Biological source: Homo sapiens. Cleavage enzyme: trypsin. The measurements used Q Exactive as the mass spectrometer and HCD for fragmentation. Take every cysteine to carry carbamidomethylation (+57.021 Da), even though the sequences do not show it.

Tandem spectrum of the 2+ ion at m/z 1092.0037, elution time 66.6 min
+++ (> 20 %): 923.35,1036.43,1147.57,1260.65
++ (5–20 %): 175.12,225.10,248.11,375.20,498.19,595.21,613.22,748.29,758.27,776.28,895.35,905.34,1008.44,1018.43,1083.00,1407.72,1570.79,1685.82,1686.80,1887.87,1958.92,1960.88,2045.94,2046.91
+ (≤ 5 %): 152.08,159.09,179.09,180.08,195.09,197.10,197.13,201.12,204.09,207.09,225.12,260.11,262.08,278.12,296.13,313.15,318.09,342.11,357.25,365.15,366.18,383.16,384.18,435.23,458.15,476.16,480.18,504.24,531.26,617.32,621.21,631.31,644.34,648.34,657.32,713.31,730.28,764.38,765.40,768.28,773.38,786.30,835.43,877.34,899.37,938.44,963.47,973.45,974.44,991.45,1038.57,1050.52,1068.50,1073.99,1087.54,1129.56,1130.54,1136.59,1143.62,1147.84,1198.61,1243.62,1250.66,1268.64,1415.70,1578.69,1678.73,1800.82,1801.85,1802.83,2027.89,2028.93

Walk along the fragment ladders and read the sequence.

With m/z 1092.0037 and charge 2+, the precursor has a neutral mass of 2181.993 Da.

y ladder, read from the C-terminal end, beginning with water plus a proton (19.018):
y1 175.12: +156.10 = R
y3 375.20: +200.08 = perhaps A + E (order unknown)
y4 504.24: +129.04 = E
y5 617.32: +113.08 = L/I
y6 764.38: +147.06 = F
y7 835.43: +71.05 = A
y8 963.47: +128.04 = Q
y9 1050.52: +87.05 = S
y10 1147.57: +97.05 = P
y11 1260.65: +113.08 = L/I
y12 1407.72: +147.07 = F
y13 1570.79: +163.07 = Y
y14 1685.82: +115.03 = D
y16 1887.87: +202.05 = perhaps D + S (order unknown)
y17 1958.92: +71.05 = A
y18 2045.94: +87.02 = S
From the final y ion to the whole peptide (MH+): 137.06 = H

Reading from the N-terminal end, the b series starts at a proton (1.007):
b2 225.10: +224.09 = perhaps H + S (order unknown)
b3 296.13: +71.03 = A
b4 383.16: +87.03 = S
b5 498.19: +115.03 = D
b6 613.22: +115.03 = D
b7 776.28: +163.06 = Y
b8 923.35: +147.07 = F
b9 1036.43: +113.08 = L/I

Partial sequence: HSASDDYFLPSQAFLE{200.08}R. I and L are not distinguished.

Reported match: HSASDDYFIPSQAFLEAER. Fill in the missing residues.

200.08 = AE (calculated 200.080)
Its calculated mass is 2181.997 Da, and the precursor gives 2181.993.

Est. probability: 99%
What each peak is:
  1147.57 y10
  1036.43 b9
  1260.65 y11
  923.35 b8
  225.10 b2
  1570.79 y13
  1407.72 y12
  1958.92 y17
  613.22 b6
  2045.94 y18
  1887.87 y16
  776.28 b7
  1685.82 y14
  595.21 b6-H2O
  1083.00 prec-H2O^2
  175.12 y1
  895.35 a8
  375.20 y3
  498.19 b5
  758.27 b7-H2O
  1008.44 a9
  1018.43 b9-H2O
  905.34 b8-H2O
  748.29 a7
  1050.52 y9
  1130.54 y10-NH3
  835.43 y7
  296.13 b3
  764.38 y6
  197.10 a2
  1800.82 y15
  504.24 y4
  480.18 b5-H2O
  383.16 b4
  617.32 y5
  963.47 y8
  384.18 int PSQA
  531.26 int PSQAF
  2028.93 y18-NH3
  644.34 int PSQAFL
  278.12 b3-H2O
  1129.56 y10-H2O
  365.15 b4-H2O
  1243.62 y11-NH3
  207.09 b2-H2O
  313.15 int PSQ
  318.09 int SDD